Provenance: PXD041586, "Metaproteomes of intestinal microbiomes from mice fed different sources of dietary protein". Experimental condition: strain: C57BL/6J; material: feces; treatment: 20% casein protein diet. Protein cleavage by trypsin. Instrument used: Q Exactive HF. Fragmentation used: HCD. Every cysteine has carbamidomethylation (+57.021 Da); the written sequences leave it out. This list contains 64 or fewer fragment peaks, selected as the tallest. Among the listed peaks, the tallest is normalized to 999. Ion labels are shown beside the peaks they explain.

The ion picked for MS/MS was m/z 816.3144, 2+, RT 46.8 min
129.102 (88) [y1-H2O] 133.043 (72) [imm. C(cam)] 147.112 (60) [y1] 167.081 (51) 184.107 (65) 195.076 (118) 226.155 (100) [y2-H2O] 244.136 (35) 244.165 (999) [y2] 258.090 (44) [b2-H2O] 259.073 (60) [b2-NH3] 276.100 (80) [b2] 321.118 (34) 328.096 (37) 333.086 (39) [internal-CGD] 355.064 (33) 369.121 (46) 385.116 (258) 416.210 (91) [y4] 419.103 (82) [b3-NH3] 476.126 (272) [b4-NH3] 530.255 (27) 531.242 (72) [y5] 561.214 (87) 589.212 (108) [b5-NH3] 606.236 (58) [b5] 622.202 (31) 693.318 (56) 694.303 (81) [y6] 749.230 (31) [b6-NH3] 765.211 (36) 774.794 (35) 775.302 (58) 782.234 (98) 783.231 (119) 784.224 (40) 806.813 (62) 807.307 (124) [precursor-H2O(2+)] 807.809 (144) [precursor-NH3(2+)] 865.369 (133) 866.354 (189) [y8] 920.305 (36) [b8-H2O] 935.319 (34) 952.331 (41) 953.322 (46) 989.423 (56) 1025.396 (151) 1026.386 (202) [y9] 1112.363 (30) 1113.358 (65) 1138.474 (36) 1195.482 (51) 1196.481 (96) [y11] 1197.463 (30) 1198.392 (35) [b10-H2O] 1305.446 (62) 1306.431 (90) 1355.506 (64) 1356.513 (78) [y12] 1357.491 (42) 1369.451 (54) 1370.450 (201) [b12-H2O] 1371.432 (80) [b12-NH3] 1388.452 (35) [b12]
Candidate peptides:
#1 QM(+15.99)CGLCGDYN(+0.98)GDPK (confidence 95%)
Molecular formula: C64H98N18O26S3
Calculated monoisotopic mass: 1630.6062 Da
Precursor error: +4.9 ppm
Share of listed intensity explained: 61%
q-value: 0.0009
From protein: Mucin-2 (Fcgbp, E9Q9C6)
Precursor neutral mass: 1630.614 Da